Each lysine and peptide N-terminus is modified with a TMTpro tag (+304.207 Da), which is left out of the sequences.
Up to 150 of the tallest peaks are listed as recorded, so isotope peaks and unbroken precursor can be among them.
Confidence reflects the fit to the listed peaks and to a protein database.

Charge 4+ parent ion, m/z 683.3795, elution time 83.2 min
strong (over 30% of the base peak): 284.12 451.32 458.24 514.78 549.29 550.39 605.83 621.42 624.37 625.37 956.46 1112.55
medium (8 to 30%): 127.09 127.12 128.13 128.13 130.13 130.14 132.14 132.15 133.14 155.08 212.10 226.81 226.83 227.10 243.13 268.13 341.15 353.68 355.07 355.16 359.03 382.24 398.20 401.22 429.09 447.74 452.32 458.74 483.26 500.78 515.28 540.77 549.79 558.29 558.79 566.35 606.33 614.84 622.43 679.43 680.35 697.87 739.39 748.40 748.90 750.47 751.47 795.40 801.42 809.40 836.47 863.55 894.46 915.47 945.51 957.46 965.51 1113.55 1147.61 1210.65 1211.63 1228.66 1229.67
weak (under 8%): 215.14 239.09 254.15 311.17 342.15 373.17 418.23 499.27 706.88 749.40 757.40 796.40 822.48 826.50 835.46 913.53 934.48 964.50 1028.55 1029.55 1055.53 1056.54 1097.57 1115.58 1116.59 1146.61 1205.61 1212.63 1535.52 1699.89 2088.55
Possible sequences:
1. MHLDNISLPSTPEGALEAVK [secure, 99%]
Error: -1.1 ppm
Matched intensity: 57%
Bond coverage: 12 of 19
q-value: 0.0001
Measured neutral mass: 2729.489 Da
Order not fixed by the main ion series: M1-D4, P9-S10, P12-A15
Marked peaks: 451.32 (y(1)), 549.29 (b(7)-H2O 2+), 550.39 (y(2)), 621.42 (y(3)), 605.83 (b(8)-H2O 2+), 514.78 (b(6) 2+), 284.12 (PEG internal), 458.24 (b(5) 2+), 549.79 (b(7)-H2O 2+ iso1), 558.29 (b(7) 2+), 614.84 (b(8) 2+), 606.33 (b(8)-H2O 2+ iso1), 1228.66 (b(8)), 748.40 (b(11)-H2O 2+), 750.47 (y(4)), 1211.63 (b(8)-NH3), 558.79 (b(7) 2+ iso1), 515.28 (b(6) 2+ iso1), 1210.65 (b(8)-H2O), 132.15 (tag reporter), 748.90 (b(11)-H2O 2+ iso1), 355.16 (PEGA internal), 130.14 (tag reporter), 452.32 (y(1) iso1), 622.43 (y(3) iso1), 128.13 (tag reporter), 227.10 (PE internal), 458.74 (b(5) 2+ iso1), 133.14 (tag reporter), 128.13 (tag reporter), 127.12 (tag reporter), 697.87 (b(10)-H2O 2+), 130.13 (tag reporter), 1229.67 (b(8) iso1), 401.22 (b(4) 2+), 243.13 (LE internal), 751.47 (y(4) iso1), 132.14 (tag reporter), 863.55 (y(5)), 915.47 (b(5)), 801.42 (b(4)), 1116.59 (b(7) iso1), 757.40 (b(11) 2+), 1028.55 (b(6)), 215.14 (LE-CO internal), 1097.57 (b(7)-H2O), 1115.58 (b(7)), 706.88 (b(10) 2+), 749.40 (b(11)-H2O 2+ iso2), 1029.55 (b(6) iso1), 934.48 (b(15) 2+)
Probably mixed in: GM[Oxidation]ASGAVIESFLDK (3+, m/z 683.71): 566.35 (y(2)), 679.43 (y(3)), 795.40 (b(6)), 826.50 (y(4)), 894.46 (b(7)), 913.53 (y(5))

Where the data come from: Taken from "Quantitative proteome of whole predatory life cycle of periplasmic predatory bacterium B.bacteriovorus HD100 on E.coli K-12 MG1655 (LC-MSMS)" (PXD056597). Origin (species): Bdellovibrio bacteriovorus HD100. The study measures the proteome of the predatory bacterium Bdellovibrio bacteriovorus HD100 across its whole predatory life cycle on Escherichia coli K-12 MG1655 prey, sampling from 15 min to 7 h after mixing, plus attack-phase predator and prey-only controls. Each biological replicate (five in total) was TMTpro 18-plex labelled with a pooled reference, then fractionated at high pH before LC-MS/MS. Protease for the digest: trypsin. What were the spectra measured on? Orbitrap Fusion Lumos.